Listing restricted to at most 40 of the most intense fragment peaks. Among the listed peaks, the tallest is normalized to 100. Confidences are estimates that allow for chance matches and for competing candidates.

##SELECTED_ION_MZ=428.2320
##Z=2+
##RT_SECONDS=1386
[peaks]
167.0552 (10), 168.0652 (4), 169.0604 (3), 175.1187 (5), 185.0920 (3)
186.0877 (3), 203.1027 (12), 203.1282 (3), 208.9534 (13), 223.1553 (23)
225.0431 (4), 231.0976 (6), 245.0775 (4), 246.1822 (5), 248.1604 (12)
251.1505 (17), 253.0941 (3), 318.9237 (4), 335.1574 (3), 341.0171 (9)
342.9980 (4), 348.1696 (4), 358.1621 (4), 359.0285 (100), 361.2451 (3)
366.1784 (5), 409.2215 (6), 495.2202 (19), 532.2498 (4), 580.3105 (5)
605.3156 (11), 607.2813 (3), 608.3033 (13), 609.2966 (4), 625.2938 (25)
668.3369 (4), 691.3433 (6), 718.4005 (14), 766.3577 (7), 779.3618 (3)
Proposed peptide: VHEELTK
Probability: 60%
Competing matches: HVEELTK - 15%
Neutral mass: 854.449 Da
Fragment annotation for the leading candidate: 248.1604 = y2+, 348.1696 = b3-H2O+, 361.2451 = y3+, 366.1784 = b3+, 495.2202 = b4+, 580.3105 = a5+, 608.3033 = b5+, 691.3433 = b6-H2O+

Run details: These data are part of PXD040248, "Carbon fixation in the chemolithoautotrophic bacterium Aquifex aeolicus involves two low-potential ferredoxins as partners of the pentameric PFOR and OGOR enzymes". The biological material was derived from Aquifex aeolicus. Sample conditions: strain: VF5; material: cells; medium: SME mineral medium with thiosulfate under H2/CO2; time: late exponential phase; extract: total protein extract (5% SDS), S-Trap digestion. Protein cleavage by trypsin. The mass spectrometer used was Q Exactive, with HCD as the fragmentation method.